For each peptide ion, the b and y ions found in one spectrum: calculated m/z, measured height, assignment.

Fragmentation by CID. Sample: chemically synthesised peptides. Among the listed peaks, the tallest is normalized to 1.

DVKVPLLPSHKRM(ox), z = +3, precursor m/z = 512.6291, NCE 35
166.0532 = 0.01 y1; 215.1026 = 0.03 b2; 294.1577 = 0.04 y4++; 322.1544 = 0.01 y2; 343.1976 = 0.06 b3;
386.2001 = 0.33 y6++; 442.2660 = 0.38 b4; 450.2493 = 0.06 y3; 499.2842 = 0.03 y8++; 539.3188 = 0.06 b5;
547.8106 = 1.00 y9++; 587.3082 = 0.03 y4; 597.3448 = 0.45 y10++; 607.8664 = 0.01 b11++; 652.4028 = 0.13 b6;
661.3923 = 0.36 y11++; 674.3403 = 0.03 y5; 685.9170 = 0.06 b12++; 765.4869 = 0.13 b7; 771.3930 = 0.22 y6

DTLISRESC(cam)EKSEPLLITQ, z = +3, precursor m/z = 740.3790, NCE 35
248.1241 = 0.09 y2; 343.6952 = 0.02 b6++; 361.2082 = 0.03 y3; 659.3396 = 0.02 y11++; 660.3167 = 0.01 b11++;
684.4291 = 0.04 y6; 686.3832 = 0.04 b6; 702.8556 = 0.01 y12++; 703.8326 = 0.01 b12++; 768.3539 = 0.09 b13++;
816.8803 = 0.01 b14++; 873.4224 = 0.08 b15++; 902.4578 = 0.02 b8; 929.9644 = 0.36 b16++; 986.5064 = 1.00 b17++;
1028.5986 = 0.04 y9; 1037.0303 = 0.39 b18++; 1191.5310 = 0.02 b10

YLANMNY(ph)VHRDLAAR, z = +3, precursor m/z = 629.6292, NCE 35
277.1547 = 0.07 b2; 348.1918 = 0.02 b3; 351.2063 = 0.01 y6++; 419.7357 = 0.02 y7++; 430.2773 = 0.02 y4;
469.2700 = 0.02 y8++; 545.3042 = 0.01 y5; 590.7848 = 0.03 y9++; 593.2752 = 0.01 b5; 647.8062 = 0.18 y10++;
713.3265 = 0.08 y11++; 770.3480 = 0.12 y12++; 805.8665 = 1.00 y13++; 862.4085 = 0.04 y14++

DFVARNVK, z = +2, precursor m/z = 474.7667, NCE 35
147.1128 = 0.10 y1; 246.1812 = 0.03 y2; 263.1026 = 0.28 b2; 294.1848 = 0.01 y5++; 343.7190 = 0.33 y6++;
360.2242 = 0.04 y3; 362.1711 = 0.09 b3; 401.7140 = 0.02 b7++; 417.2532 = 1.00 y7++; 433.2082 = 0.03 b4;
516.3253 = 0.07 y4; 587.3624 = 0.39 y5; 589.3093 = 0.04 b5; 686.4308 = 0.34 y6; 703.3522 = 0.09 b6;
802.4206 = 0.48 b7

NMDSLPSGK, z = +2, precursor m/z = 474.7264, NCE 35
246.0907 = 0.26 b2; 291.1663 = 0.02 y3; 361.1176 = 0.06 b3; 388.2191 = 0.30 y4; 417.7049 = 0.08 y8++;
448.1497 = 0.03 b4; 501.3031 = 0.06 y5; 561.2337 = 0.07 b5; 588.3351 = 0.19 y6; 703.3621 = 1.00 y7;
834.4026 = 0.01 y8

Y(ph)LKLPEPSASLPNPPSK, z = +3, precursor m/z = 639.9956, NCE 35
320.1767 = 0.09 y6++; 331.1976 = 0.03 y3; 357.1210 = 0.02 b2; 376.7187 = 0.02 y7++; 420.2347 = 0.01 y8++;
428.2504 = 1.00 y4; 455.7533 = 0.04 y9++; 485.2160 = 0.04 b3; 504.7437 = 0.05 b8++; 540.2623 = 0.22 b9++;
542.2933 = 0.04 y5; 547.7957 = 0.33 y11++; 583.7783 = 0.21 b10++; 598.3000 = 0.05 b4; 612.3170 = 0.06 y12++;
660.8433 = 0.03 y13++; 688.8467 = 0.02 b12++; 717.3854 = 0.02 y14++; 745.8682 = 0.12 b13++; 752.4301 = 0.07 y7;
781.4329 = 0.10 y15++; 794.3945 = 0.03 b14++; 824.3954 = 0.25 b6; 839.4622 = 0.19 y8; 886.4370 = 0.02 b16++;
910.4993 = 0.03 y9; 1008.4802 = 0.03 b8; 1079.5173 = 0.02 b9; 1094.5841 = 0.01 y11; 1166.5493 = 0.04 b10;
1279.6334 = 0.03 b11

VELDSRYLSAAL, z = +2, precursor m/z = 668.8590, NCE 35
203.1390 = 0.05 y2; 229.1183 = 0.04 b2; 274.1761 = 0.03 y3; 342.2024 = 0.02 b3; 361.2082 = 0.13 y4;
457.2293 = 0.03 b4; 474.2922 = 0.03 y5; 488.7585 = 0.04 b8++; 532.2745 = 0.05 b9++; 554.8035 = 0.09 y10++;
567.7931 = 0.38 b10++; 603.3117 = 1.00 b11++; 637.3555 = 0.04 y6; 700.3624 = 0.05 b6; 863.4258 = 0.05 b7;
880.4887 = 0.04 y8; 976.5098 = 0.41 b8; 995.5156 = 0.05 y9; 1063.5419 = 0.09 b9; 1108.5997 = 0.09 y10;
1134.5790 = 0.23 b10; 1205.6161 = 0.05 b11

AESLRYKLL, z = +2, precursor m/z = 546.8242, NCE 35
201.0870 = 0.06 b2; 245.1860 = 0.11 y2; 288.1190 = 0.02 b3; 373.2809 = 0.02 y3; 424.7349 = 0.04 b7++;
446.7844 = 0.27 y7++; 481.2769 = 1.00 b8++; 511.3057 = 0.04 y8++; 536.3442 = 0.02 y4; 557.3042 = 0.05 b5;
692.4454 = 0.04 y5; 720.3675 = 0.04 b6; 805.5294 = 0.03 y6; 848.4625 = 0.34 b7; 892.5615 = 0.13 y7;
961.5466 = 0.01 b8

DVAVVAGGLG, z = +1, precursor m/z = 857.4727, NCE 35
385.2082 = 0.02 b4; 473.2718 = 0.02 y6; 484.2766 = 0.04 b5; 555.3137 = 0.06 b6; 572.3402 = 0.01 y7;
612.3351 = 0.06 b7; 643.3774 = 0.01 y8; 669.3566 = 0.22 b8; 782.4407 = 1.00 b9

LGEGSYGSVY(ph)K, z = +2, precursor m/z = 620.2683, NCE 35
300.1554 = 0.16 b3; 357.1768 = 0.09 b4; 390.1425 = 0.45 y2; 398.6675 = 0.06 y6++; 442.1835 = 0.02 y7++;
444.2089 = 0.09 b5; 470.6942 = 0.02 y8++; 489.2109 = 0.29 y3; 535.2155 = 0.33 y9++; 563.7263 = 0.38 y10++;
576.2429 = 0.32 y4; 607.2722 = 0.13 b6; 633.2643 = 0.99 y5; 664.2937 = 0.03 b7; 751.3257 = 0.03 b8;
796.3277 = 0.78 y6; 850.3941 = 0.06 b9; 883.3597 = 0.39 y7; 940.3812 = 1.00 y8; 1069.4238 = 0.11 y9;
1093.4238 = 0.10 b10; 1126.4452 = 0.27 y10

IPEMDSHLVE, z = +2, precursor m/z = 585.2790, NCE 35
211.1441 = 0.03 b2; 247.1288 = 0.11 y2; 340.1867 = 0.05 b3; 360.2129 = 0.03 y3; 405.6762 = 0.25 b7++;
415.6893 = 0.01 y7++; 462.2182 = 1.00 b8++; 471.2272 = 0.07 b4; 480.2106 = 0.02 y8++; 497.2718 = 0.04 y4;
511.7524 = 0.93 b9++; 528.7369 = 0.87 y9++; 673.2861 = 0.05 b6; 699.3308 = 0.09 y6; 810.3451 = 0.22 b7;
830.3713 = 0.08 y7; 923.4291 = 0.26 b8; 959.4139 = 0.13 y8; 1022.4976 = 0.12 b9; 1056.4667 = 0.09 y9

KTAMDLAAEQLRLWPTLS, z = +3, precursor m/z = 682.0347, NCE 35
417.2344 = 0.21 y4; 603.3137 = 0.07 y5; 664.8532 = 0.03 b12++; 721.3952 = 0.11 b13++; 814.4349 = 1.00 b14++;
862.9612 = 0.03 b15++; 913.4851 = 0.14 b16++; 970.0271 = 0.05 b17++